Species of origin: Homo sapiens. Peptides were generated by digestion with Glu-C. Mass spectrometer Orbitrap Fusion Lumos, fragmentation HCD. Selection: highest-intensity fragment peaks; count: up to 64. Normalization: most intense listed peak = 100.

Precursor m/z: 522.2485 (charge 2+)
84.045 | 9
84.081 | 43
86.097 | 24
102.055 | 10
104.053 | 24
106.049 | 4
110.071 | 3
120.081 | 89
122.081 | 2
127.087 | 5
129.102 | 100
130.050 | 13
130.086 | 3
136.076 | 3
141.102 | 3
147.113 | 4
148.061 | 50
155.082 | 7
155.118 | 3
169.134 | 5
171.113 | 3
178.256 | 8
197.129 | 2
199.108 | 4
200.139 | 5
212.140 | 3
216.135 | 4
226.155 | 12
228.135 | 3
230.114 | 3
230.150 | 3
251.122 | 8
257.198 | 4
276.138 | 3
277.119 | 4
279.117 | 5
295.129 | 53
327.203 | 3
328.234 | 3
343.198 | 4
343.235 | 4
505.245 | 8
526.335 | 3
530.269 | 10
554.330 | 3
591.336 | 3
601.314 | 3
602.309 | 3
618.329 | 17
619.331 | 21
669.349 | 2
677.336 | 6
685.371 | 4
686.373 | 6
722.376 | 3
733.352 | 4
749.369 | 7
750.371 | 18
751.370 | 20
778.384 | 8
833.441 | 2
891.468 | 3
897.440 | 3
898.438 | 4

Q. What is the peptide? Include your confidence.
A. KM[+15.9949]TQIMFE, probability 99%

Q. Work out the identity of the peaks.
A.
ion	m/z
imm(E-18)	84.045
imm(K-17)	84.081
imm(L/I)	86.097
imm(E)	102.055
imm(M)	104.053
imm(F)	120.081
y1-18	130.050
y1	148.061
b2-64	212.140
internal TQ	230.114
internal MF-28	251.122
b2	276.138
y2-18	277.119
internal MF	279.117
y2	295.129
internal TQI	343.198
b4	505.245
b5-64	554.330
b5	618.329
b6-64	685.371
b6	749.369

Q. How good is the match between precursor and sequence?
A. Calculation gives m/z 522.2486, hence an error of -0.3 ppm.

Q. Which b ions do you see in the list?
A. b2, b4, b5 and b6.

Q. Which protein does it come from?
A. Actin, cytoplasmic 2 (ACTG1, P63261), residues 118 to 125; it is shared, with other genes numbering 11.

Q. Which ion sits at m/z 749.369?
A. The ion observed at m/z 749.369 is b6. It represents the first 6 residues (KMTQIM), charge 1+.